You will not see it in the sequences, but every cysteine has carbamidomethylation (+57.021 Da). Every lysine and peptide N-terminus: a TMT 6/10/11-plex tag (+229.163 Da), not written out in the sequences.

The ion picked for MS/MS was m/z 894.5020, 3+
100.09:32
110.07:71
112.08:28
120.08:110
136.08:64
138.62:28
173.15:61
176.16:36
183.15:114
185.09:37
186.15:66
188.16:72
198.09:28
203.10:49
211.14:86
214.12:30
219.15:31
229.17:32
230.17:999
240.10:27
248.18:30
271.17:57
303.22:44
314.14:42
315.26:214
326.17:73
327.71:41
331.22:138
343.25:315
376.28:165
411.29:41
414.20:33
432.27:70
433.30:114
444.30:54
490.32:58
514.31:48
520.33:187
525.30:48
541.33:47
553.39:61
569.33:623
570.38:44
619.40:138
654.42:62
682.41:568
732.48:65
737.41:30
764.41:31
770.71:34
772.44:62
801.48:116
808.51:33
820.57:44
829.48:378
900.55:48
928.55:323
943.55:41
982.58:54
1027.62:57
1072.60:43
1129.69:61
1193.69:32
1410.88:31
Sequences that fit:
1) TTHLFVVTTENVQSYIVSGK - 99%
Modified residues: only the fixed ones | Monoisotopic mass: 2680.4842 Da | Matched intensity: 68% | Protein match: Vacuolar protein sorting-associated protein 11 homolog (VPS11, Q9H270) | Organism: Homo sapiens
Labelled peaks: immonium H (110.07); immonium F (120.08); immonium Y (136.08); int(TT-H2O) (185.09); int(TT) (203.10); int(NV) (214.12); whole tag (230.17); a1 (303.22); b1 (331.22); y1 (376.28); b2 (432.27); y2 (433.30); b7^2 (514.31); y3 (520.33); a3 (541.33); b3 (569.33); y4 (619.40); a4 (654.42); b4 (682.41); y5 (732.48); a5 (801.48); b5 (829.48); a6 (900.55); b6 (928.55); y7 (982.58); b7 (1027.62); b17-H2O^2 (1072.60)

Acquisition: This sample is of Homo sapiens origin. Experimental condition: material: secretome (cell culture supernatant). The digest was prepared with trypsin. Acquisition instrument: Q Exactive.